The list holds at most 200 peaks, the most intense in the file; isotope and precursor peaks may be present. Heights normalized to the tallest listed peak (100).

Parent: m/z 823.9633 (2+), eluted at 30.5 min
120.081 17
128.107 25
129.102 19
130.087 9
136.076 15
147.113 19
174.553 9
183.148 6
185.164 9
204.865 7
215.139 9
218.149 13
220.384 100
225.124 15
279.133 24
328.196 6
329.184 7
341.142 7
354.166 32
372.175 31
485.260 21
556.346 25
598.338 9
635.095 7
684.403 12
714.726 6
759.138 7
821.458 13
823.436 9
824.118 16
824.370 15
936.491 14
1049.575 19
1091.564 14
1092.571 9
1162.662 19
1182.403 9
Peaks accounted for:
147.113,y1
218.149,y2
556.346,y5
684.403,y7
821.458,y8
936.491,y9
1049.575,y10
1162.662,y11
372.175,b3
485.260,b4
598.338,b5
1091.564,b10
129.102,y1-H2O
130.087,y1-NH3
328.196,y3-H2O
329.184,y3-NH3
225.124,b2-H2O
354.166,b3-H2O
128.107,a1
215.139,a2
1092.571,b10 M+1
Proposed peptide: (ac)-ISEILLDHGAPIQAK (prob. 85%) / something else (prob. 15%)
Elemental formula: C74H123N19O23
Theoretical neutral mass: 1645.9039 Da
Precursor mass error: +4.9 ppm
Explained intensity: 56%
Bonds covered: 9 of 14
Measured neutral mass: 1645.912 Da

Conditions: Enzyme: trypsin. Instrument and fragmentation method: Q Exactive HF, HCD.